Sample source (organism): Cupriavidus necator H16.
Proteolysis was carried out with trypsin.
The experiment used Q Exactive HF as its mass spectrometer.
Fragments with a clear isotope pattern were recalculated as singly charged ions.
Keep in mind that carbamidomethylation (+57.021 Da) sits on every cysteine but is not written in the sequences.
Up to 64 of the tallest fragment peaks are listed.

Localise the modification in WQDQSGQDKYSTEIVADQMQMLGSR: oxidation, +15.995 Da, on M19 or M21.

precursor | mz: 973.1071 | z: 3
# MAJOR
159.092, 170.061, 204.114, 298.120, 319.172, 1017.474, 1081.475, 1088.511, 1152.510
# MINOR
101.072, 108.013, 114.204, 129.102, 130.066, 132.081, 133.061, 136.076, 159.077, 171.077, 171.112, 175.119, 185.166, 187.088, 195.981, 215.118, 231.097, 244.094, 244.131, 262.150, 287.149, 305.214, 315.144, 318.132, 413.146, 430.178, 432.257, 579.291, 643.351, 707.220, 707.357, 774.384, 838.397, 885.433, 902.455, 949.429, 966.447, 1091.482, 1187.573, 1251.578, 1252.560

The assignment to M21 agrees with y5 at 579.291 and y6 at 707.357, while the assignment to M19 does not. Answer: M21 (WQDQSGQDKYSTEIVADQMQM[Oxidation]LGSR).

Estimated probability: 98%
Fragment ions: Imm-W at 159.092, y10 at 1152.510, y10-64 at 1088.511, y3 at 319.172, b2-17 at 298.120, y9 at 1081.475, y9-64 at 1017.474, b2 at 315.144, Imm-Y at 136.076, y6 at 707.357, y8 at 966.447, QD internal at 244.094, y11 at 1251.578, y8-64 at 902.455, y1 at 175.119, y2 at 262.150, y4 at 432.257, y5 at 579.291, Imm-Q at 101.072, DK internal at 244.131, y6-64 at 643.351, y7 at 838.397, b3-17 at 413.146, y8-17 at 949.429, a2 at 287.149, STE internal at 318.132, TE internal at 231.097, VA internal at 171.112